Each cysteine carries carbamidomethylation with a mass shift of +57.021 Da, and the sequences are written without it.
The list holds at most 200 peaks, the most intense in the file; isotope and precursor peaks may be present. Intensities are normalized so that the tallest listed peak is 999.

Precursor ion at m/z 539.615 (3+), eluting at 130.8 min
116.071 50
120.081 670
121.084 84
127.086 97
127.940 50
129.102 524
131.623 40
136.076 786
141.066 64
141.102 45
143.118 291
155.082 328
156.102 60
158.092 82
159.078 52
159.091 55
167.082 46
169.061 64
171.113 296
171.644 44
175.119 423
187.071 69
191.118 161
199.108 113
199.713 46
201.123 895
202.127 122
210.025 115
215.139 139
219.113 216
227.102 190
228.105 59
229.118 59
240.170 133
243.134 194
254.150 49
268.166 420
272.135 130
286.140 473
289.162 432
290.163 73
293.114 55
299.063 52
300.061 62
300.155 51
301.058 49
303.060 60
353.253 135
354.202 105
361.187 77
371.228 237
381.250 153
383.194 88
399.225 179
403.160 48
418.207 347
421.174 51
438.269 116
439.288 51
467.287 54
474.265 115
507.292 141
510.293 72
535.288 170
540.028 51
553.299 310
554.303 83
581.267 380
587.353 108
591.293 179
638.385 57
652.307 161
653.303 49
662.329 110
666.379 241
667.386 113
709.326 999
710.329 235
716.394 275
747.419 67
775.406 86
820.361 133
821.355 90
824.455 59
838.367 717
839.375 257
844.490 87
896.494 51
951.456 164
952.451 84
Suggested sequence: VADIPGLIEGAYENR (more likely than not, 65%) or VADLPGLIEGAYENR (less likely, 30%)
I/L variants: identical fragment masses.
Peak labels (first sequence): 709.33 y6, 201.12 int DI-CO, 136.08 Imm-Y, 838.37 y7, 286.14 b3, 289.16 y2, 175.12 y1, 268.17 int IPG, 581.27 y4, 418.21 y3, 155.08 int PG, 553.30 b6, 171.11 b2, 143.12 a2, 839.38 y7 isotope, 666.38 b7, 371.23 a4, 710.33 y6 isotope, 243.13 int IE, 399.23 b4, 535.29 b6-H2O, 951.46 y8, 652.31 y5, 381.25 int IPGL, 215.14 int IE-CO, 820.36 y7-H2O, 272.14 y2-NH3, 202.13 int DI-CO isotope, 667.39 b7 isotope, 127.09 int PG-CO, 383.19 int DIPG, 554.30 b6 isotope, 158.09 y1-NH3, 290.16 y2 isotope, 510.29 int PGLIE, 187.07 int AD, 229.12 int DI, 638.39 a7, 293.11 int YE, 159.08 int AD-CO, 300.16 int ADI, 421.17 int EGAY
Likely interfering peptide: RFATDALKELLGER, 3+, precursor 540.30. Ions: 474.27 y4, 587.35 y5, 591.29 b5, 662.33 b6, 716.39 y6, 775.41 b7, 844.49 y7

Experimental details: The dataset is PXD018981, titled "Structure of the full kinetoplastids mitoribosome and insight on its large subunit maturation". The study covers Leishmania tarentolae and Trypanosoma cruzi cruzi. For digestion, trypsin was used. Note that the data were acquired on Q Exactive with HCD fragmentation.